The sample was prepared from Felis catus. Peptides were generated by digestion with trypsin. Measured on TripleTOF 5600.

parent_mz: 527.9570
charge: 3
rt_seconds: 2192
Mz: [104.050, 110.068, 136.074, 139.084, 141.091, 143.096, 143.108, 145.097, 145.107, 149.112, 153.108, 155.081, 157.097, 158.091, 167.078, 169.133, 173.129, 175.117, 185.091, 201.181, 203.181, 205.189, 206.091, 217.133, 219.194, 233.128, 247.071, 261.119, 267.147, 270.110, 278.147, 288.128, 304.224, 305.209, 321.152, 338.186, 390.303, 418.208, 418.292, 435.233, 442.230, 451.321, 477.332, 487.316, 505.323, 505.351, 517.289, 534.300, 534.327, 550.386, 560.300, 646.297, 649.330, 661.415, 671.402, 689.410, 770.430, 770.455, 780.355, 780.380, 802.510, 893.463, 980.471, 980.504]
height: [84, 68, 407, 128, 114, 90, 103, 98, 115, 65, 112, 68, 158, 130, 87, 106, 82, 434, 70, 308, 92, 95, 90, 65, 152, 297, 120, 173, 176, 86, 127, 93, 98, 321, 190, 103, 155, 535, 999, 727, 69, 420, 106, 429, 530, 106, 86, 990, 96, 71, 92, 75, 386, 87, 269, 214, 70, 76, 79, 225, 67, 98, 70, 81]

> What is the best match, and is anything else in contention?
(itraq8)-LSPSLMDVPYR, 99%

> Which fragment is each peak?
| m/z | ion |
|---|---|
| 175.117 | y1+ +R |
| 338.186 | y2+ +Y |
| 435.233 | y3+ +P |
| 534.300 | y4+ +V |
| 649.330 | y5+ +D |
| 780.380 | y6+ +M |
| 893.463 | y7+ +L |
| 980.471 | y8+ +S |
| 418.292 | b1+ +(itraq8)-L |
| 505.323 | b2+ +S |
| 689.410 | b4+ +PS |
| 802.510 | b5+ +L |
| 158.091 | y1-NH3+ |
| 321.152 | y2-NH3+ |
| 418.208 | y3-NH3+ |
| 487.316 | b2-H2O+ |
| 671.402 | b4-H2O+ |
| 390.303 | a1+ |
| 477.332 | a2+ |
| 661.415 | a4+ |
| 157.097 | internal SP-CO |
| 185.091 | internal SP |
| 104.050 | imm(M) |
| 136.074 | imm(Y) |
| 305.209 | cleaved tag |